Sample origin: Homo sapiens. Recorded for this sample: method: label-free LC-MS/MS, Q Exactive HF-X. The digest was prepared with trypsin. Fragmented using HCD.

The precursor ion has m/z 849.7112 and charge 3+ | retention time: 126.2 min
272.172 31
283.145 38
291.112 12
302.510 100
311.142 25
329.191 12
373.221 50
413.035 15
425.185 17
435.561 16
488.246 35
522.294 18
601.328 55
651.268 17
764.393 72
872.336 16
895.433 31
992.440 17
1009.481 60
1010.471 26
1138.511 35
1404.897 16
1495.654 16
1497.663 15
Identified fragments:
ion	m/z
y6	764.393
y8	1009.481
y5	601.328
y3	373.221
a2	283.145
y9	1138.511
y4	488.246
y2	272.172
y7	895.433
b2	311.142
y8-NH3	992.440
b5	651.268
b3	425.185
y12	1495.654
Assignment: YFNPESWQEDLENMYLDTPR
Certainty: almost certain
PTMs: none
Molecular formula: C114H159N27O38S
Monoisotopic mass: 2546.1060 Da
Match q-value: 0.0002